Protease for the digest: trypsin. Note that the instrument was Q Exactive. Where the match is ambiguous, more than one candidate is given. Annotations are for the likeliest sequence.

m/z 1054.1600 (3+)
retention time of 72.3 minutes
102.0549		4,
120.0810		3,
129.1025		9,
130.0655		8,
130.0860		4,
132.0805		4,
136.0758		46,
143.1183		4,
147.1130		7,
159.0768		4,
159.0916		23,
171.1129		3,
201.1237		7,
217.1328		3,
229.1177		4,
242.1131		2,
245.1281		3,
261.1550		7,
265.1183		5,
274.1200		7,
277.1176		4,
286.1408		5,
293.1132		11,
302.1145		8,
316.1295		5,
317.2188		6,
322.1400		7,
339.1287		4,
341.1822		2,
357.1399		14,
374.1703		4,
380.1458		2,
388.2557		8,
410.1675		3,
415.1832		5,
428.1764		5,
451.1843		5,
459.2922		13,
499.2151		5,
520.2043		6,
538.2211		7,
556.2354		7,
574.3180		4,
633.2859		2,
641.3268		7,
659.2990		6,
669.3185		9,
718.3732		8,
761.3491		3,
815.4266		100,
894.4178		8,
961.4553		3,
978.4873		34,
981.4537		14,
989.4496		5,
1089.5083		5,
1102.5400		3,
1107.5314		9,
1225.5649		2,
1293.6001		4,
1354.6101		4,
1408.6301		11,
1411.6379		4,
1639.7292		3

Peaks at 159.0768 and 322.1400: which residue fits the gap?
A residue mass of 163.0633, that of tyrosine (Y), matches the observed gap of 163.0632.

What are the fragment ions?
y1	147.11
y3	317.22
y4	388.26
y5	459.29
y6	574.32
y8	718.37
y9	815.43
y10	978.49
y11	1107.53
y12	1293.60
y13	1408.63
b2	159.08
b3	322.14
b4	451.18
b5	538.22
b8	894.42
b9	981.45
b11	1225.56
b12	1354.61
b13	1411.64
y1-H2O	129.10
y1-NH3	130.09
y10-NH3	961.46
y11-H2O	1089.51
b5-H2O	520.20
b6-H2O	633.29
int(GL-CO)	143.12
int(GL)	171.11
int(SL)	201.12
int(PF-CO)	217.13
int(LD)	229.12
int(PGS)	242.11
int(PF)	245.13
int(YE-CO)	265.12
int(DW-CO)	274.12
int(FE)	277.12
int(GLD)	286.14
int(YE)	293.11
int(DW)	302.11
int(WE)	316.13
int(PGSD)	357.14
int(PFE)	374.17
int(YES)	380.15
int(EGLD)	415.18
int(PGSDA)	428.18
int(PGSDAA)	499.22
int(PFEGLD)	659.30
imm. E	102.05
imm. F	120.08
imm. Y	136.08
imm. W	159.09

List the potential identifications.
SAYESLKDSPFEGLDIDWEYPGSDAAGIK
Assignment confidence: very high